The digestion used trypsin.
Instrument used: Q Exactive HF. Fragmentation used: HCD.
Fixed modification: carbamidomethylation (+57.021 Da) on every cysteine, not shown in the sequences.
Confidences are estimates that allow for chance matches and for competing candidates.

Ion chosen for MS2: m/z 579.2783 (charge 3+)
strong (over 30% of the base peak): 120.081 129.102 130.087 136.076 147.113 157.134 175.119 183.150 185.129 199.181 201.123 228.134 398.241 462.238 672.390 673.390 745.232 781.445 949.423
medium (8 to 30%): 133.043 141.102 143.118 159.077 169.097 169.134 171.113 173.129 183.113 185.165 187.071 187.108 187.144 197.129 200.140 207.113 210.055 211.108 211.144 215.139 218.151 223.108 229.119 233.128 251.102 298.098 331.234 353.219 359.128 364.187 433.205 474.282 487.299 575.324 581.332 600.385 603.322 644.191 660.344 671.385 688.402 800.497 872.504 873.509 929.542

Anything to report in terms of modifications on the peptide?
No modifications to list.

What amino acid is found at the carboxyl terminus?
Lysine, symbol K.

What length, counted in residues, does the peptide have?
Number of residues: 15.

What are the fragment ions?
147.113 = y1 | 218.151 = y2 | 331.234 = y3 | 581.332 = y5 | 781.445 = y7 | 187.071 = b2 | 644.191 = b5 | 745.232 = b6 | 129.102 = y1-H2O | 130.087 = y1-NH3 | 200.140 = y2-H2O | 201.123 = y2-NH3 | 159.077 = a2 | 364.187 = internal-LSY | 133.043 = immonium C(cam) | 136.076 = immonium Y

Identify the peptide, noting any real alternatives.
DACHCTPLSLSYLAK
Match probability: 0.99